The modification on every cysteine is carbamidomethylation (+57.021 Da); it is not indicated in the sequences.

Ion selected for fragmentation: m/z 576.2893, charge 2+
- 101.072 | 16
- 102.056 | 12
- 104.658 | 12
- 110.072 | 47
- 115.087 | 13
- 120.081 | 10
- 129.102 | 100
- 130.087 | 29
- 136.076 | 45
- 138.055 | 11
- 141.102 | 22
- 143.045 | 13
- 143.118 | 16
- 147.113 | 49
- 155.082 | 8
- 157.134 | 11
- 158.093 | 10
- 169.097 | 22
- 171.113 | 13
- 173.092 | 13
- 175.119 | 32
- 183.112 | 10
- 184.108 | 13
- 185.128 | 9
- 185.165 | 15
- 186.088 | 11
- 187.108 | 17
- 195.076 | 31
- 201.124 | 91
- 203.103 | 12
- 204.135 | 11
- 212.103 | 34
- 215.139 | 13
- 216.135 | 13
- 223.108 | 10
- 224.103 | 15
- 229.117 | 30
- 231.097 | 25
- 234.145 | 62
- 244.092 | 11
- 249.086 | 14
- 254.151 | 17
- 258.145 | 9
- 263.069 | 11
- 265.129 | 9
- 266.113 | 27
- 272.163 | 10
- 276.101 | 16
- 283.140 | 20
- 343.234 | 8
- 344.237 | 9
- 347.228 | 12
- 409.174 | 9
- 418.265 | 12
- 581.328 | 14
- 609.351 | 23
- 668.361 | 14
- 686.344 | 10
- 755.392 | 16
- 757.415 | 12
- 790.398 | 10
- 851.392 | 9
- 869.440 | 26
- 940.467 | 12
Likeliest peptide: NPANSSYAISK
Confidence in the match: 99%
Next best: nothing close
Chemical formula: C49H78N14O18 | Monoisotopic mass: 1150.5619 Da | Mass error: +1.9 ppm | Explained intensity: 43% | From protein: NAD(P)H-binding protein, PF13460 family (L490_4995, A0ABR4RFM6) | Location: 137-147 | Taxon: Bordetella bronchiseptica | Precursor neutral mass: 1150.564 Da | Residues whose order the peaks leave open: N1-P2
Identified fragments:
* 147.113 = y1
* 234.145 = y2
* 347.228 = y3
* 418.265 = y4
* 581.328 = y5
* 668.361 = y6
* 755.392 = y7
* 869.440 = y8
* 940.467 = y9
* 212.103 = b2
* 283.140 = b3
* 129.102 = y1-H2O
* 130.087 = y1-NH3
* 216.135 = y2-H2O
* 195.076 = b2-NH3
* 265.129 = b3-H2O
* 266.113 = b3-NH3
* 184.108 = a2
* 409.174 = internal SSYA
* 136.076 = immonium Y

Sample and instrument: The sample was sourced from Bordetella bronchiseptica. Sample conditions: material: cells; medium: Stainer-Scholte medium. Digestion protease: trypsin. Recorded on Q Exactive.